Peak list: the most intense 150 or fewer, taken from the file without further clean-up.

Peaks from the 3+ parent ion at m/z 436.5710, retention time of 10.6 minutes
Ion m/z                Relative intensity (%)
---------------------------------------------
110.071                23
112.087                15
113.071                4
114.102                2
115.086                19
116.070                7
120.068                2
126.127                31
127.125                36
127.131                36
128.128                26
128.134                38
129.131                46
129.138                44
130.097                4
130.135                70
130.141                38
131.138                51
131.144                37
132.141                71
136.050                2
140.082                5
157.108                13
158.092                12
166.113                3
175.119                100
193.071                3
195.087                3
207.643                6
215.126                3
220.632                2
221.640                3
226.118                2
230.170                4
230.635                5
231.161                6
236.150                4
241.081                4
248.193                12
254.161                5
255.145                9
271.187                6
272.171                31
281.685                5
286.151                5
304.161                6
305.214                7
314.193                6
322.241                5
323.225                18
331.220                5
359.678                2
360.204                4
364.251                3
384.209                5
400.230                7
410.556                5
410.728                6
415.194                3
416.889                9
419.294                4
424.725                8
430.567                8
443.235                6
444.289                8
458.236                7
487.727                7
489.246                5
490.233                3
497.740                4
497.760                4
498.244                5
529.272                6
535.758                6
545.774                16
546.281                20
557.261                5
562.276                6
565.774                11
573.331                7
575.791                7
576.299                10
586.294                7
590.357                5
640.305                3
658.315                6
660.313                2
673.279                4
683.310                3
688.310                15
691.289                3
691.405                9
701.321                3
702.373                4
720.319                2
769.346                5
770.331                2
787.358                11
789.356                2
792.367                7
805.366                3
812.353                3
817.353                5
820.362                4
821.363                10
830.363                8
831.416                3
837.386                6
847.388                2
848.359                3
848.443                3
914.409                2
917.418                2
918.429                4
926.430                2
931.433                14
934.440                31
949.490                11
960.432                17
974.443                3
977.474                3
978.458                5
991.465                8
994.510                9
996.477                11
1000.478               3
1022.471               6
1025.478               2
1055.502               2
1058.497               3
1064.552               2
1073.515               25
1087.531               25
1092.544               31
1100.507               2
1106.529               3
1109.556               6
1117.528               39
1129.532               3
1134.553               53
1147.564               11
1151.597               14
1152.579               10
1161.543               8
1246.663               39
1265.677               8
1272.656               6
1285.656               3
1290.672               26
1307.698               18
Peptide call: (+304.21)-REEEERR
Match probability: 99%
Chemical formula: C46[13C]7H91N17[15N]2O19; Error: -0.2 ppm; Cleavages seen: 6 of 6; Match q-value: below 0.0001
Fragment annotation: 112.087 -> immonium R-NH3; 126.127 -> tag reporter; 127.125 -> tag reporter; 127.131 -> tag reporter; 128.128 -> tag reporter; 128.134 -> tag reporter; 129.131 -> tag reporter; 129.138 -> tag reporter; 130.135 -> tag reporter; 130.141 -> tag reporter; 131.138 -> tag reporter; 131.144 -> tag reporter; 132.141 -> tag reporter; 157.108 -> y1-H2O; 158.092 -> y1-NH3; 166.113 -> y2^2; 175.119 -> y1; 230.635 -> y3^2; 231.161 -> b1^2; 286.151 -> y4-H2O^2; 305.214 -> intact tag; 314.193 -> y2-NH3; 331.220 -> y2; 359.678 -> y5^2; 360.204 -> b3^2; 415.194 -> y6-H2O^2; 424.725 -> b4^2; 430.567 -> precursor-H2O^3; 443.235 -> y3-NH3; 489.246 -> b5^2; 573.331 -> b2-NH3; 590.357 -> b2; 691.405 -> a3; 701.321 -> y5-NH3; 702.373 -> b3-NH3; 830.363 -> y6-NH3; 831.416 -> b4-NH3; 847.388 -> y6; 848.443 -> b4; 1307.698 -> precursor

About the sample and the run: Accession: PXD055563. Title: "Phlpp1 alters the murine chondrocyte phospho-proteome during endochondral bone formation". The sample originates from Mus musculus. Conditions of this sample: material: chondrocytes; extract: total protein (unenriched); fraction: 05. Digest: trypsin. The instrument in this experiment was Orbitrap Fusion Lumos.